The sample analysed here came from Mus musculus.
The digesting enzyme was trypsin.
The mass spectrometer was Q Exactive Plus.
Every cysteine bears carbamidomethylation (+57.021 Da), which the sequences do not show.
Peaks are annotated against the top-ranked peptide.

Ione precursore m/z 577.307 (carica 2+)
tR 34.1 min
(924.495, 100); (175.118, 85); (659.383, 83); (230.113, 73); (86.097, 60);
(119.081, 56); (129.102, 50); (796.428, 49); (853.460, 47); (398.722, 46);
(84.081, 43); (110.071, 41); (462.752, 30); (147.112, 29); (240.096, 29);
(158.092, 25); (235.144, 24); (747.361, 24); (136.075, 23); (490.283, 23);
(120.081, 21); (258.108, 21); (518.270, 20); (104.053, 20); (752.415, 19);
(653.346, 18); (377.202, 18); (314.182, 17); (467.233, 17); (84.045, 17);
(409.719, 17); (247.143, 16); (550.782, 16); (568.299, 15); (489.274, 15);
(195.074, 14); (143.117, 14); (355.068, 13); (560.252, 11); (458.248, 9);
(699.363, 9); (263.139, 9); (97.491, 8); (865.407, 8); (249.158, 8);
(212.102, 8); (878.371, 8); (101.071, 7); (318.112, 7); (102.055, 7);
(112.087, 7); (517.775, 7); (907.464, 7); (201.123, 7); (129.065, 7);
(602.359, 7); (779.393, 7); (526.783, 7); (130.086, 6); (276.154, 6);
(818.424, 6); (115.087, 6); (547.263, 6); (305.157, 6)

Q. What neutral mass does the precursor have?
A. 1152.599 Da. Working: subtract the proton mass 1.00728 from the m/z, then multiply by 2.

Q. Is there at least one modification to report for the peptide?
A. No modification to report.

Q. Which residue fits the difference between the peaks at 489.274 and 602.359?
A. With a residue mass of 113.084, leucine or isoleucine (L/I) matches the gap of 113.085.

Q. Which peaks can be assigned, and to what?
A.
m/z 175.118: y(1) +R
m/z 489.274: y(4) +NSL
m/z 602.359: y(5) +I
m/z 659.383: y(6) +G
m/z 796.428: y(7) +H
m/z 398.722: y(7)^2
m/z 853.460: y(8) +G
m/z 924.495: y(9) +A
m/z 462.752: y(9)^2
m/z 526.783: y(10)^2 +Q
m/z 230.113: b(2) +TQ
m/z 158.092: y(1)-17
m/z 907.464: y(9)-17
m/z 517.775: y(10)-18^2
m/z 518.270: y(10)-17^2
m/z 212.102: b(2)-18
m/z 568.299: precursor-18^2
m/z 129.065: int. AG
m/z 201.123: int. SL
m/z 84.045: imm. Q-17
m/z 86.097: imm. L/I
m/z 101.071: imm. Q
m/z 110.071: imm. H
m/z 112.087: imm. R-17

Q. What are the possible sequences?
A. TQAGHGINSLR
Match confidence: 99%

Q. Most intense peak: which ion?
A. The peak at m/z 924.495 is assigned to y(9), which represents the last 9 residues (AGHGINSLR), charge 1+.

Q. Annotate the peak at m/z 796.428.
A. What appears at m/z 796.428 is y(7), namely the last 7 residues (HGINSLR), charge 1+.

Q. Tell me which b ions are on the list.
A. b2.